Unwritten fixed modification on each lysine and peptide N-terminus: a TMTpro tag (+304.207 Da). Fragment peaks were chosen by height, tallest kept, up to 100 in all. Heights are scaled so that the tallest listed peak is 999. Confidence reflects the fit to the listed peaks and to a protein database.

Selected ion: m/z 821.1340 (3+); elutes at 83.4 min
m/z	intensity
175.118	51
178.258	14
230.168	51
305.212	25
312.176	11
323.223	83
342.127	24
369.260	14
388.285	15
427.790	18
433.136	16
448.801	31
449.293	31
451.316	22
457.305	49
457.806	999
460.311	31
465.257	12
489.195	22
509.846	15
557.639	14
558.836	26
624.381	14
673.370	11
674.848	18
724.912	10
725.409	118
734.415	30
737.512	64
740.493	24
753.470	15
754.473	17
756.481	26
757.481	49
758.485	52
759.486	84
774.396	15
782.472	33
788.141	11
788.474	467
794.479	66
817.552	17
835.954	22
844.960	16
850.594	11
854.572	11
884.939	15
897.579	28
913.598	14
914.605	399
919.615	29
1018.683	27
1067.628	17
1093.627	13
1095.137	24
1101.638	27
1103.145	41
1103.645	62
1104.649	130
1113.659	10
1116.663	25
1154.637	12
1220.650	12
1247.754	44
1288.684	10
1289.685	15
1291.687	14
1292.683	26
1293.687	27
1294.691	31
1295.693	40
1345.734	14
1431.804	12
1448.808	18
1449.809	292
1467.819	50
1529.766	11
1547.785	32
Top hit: KLS[+79.9663]VGGDSDPPLKR (high)
Modified residues: phosphorylation on S3
Theoretical neutral mass: 2460.3923 Da
Precursor error: -4.9 ppm
Precursor neutral mass: 2460.380 Da
Stretches of unproven order: S3-V4, G5-D7, S8-D9, P11-K13
Explained peaks:
* 175.118 = y1
* 817.552 = y4
* 914.605 = y5
* 457.806 = y5^2
* 737.512 = b1
* 369.260 = b1^2
* 850.594 = b2
* 1116.663 = b4
* 558.836 = b4^2
* 1345.734 = b7
* 673.370 = b7^2
* 1547.785 = b9
* 774.396 = b9^2
* 897.579 = y5-NH3
* 449.293 = y5-NH3^2
* 919.615 = b3-H3PO4
* 460.311 = b3-H3PO4^2
* 1018.683 = b4-H3PO4
* 509.846 = b4-H3PO4^2
* 1247.754 = b7-H3PO4
* 624.381 = b7-H3PO4^2
* 1449.809 = b9-H3PO4
* 1529.766 = b9-H2O
* 725.409 = b9-H3PO4^2
* 788.474 = p-H3PO4^3
* 740.493 = int. PPLK
* 305.212 = whole tag

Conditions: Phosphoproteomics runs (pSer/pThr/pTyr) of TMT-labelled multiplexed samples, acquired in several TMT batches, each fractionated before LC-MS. Experimental condition: fraction: 7. Digestion enzyme: trypsin. Peptide fragmentation: HCD.